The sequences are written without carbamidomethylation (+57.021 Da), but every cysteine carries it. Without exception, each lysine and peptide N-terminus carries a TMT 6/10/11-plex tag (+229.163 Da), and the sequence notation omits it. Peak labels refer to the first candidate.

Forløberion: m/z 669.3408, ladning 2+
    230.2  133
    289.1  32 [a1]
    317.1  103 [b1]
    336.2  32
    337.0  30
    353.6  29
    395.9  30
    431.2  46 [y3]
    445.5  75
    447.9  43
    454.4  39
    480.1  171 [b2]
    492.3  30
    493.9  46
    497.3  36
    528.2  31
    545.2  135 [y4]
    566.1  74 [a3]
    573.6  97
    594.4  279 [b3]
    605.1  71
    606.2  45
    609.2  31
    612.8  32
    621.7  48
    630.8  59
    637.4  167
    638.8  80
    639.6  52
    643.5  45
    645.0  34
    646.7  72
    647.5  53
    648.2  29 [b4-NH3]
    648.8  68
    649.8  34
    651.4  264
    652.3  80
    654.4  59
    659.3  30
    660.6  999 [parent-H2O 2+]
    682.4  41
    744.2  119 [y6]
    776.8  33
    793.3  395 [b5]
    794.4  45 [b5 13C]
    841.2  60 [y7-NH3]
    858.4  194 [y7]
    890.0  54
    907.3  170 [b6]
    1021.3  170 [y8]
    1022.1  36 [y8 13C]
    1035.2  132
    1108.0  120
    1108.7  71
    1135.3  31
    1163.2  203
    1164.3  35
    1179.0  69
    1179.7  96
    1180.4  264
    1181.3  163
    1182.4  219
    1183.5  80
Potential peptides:
- SYNAQNQQR (0.99)
Mods: only the fixed ones | Formula: C52[13C]4H89N18[15N]O19 | Precursor error: -1.2 ppm | Matched intensity: 46% | Cleavages seen: 5 of 8 | Source protein: Cell surface A33 antigen (Gpa33, Q9JKA5) | Protein's organism: Mus musculus | Residues whose order the peaks leave open: A4-Q5, Q7-R9

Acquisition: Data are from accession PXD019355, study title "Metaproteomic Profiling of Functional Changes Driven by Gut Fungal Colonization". Organism of origin: Mus musculus. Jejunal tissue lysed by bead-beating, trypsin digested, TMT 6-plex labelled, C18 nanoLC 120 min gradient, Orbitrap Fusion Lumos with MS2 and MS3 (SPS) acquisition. The sample: material: jejunal tissue. Digest: trypsin. Instrument: Orbitrap Fusion Lumos; fragmentation: CID. Fragment tolerance: 0.5 m/z.